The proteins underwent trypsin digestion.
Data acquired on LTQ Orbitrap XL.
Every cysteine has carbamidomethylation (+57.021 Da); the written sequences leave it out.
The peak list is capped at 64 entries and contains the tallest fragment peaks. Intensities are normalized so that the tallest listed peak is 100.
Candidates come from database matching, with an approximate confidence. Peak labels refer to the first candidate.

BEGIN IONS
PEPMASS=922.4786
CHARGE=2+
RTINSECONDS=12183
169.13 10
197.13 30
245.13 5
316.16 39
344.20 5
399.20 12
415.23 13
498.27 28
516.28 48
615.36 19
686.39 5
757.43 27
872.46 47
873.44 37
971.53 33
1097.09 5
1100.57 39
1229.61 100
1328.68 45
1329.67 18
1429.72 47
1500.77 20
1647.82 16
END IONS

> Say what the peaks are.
[(686.39, "y7+"), (757.43, "y8+"), (872.46, "y9+"), (971.53, "y10+"), (1100.57, "y11+"), (1429.72, "y14+"), (1500.77, "y15+"), (1647.82, "y16+"), (197.13, "b2+"), (344.20, "b3+"), (415.23, "b4+"), (516.28, "b5+"), (615.36, "b6+"), (873.44, "b8+"), (1229.61, "b12+"), (1328.68, "b13+"), (498.27, "b5-H2O+"), (169.13, "a2+"), (245.13, "int. PF"), (316.16, "int. PFA")]

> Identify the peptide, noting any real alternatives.
#1 VPFATVEEVDAAVAAAQR (confident, 99%)

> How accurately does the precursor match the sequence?
The calculated m/z comes out at 922.4811, for an error of -2.7 ppm.

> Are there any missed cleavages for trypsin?
None present.

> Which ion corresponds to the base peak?
Peak m/z 1229.61 -> b12+: the first 12 residues (VPFATVEEVDAA), charge 1+.

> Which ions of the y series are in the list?
y7, y8, y9, y10, y11, y14, y15 and y16.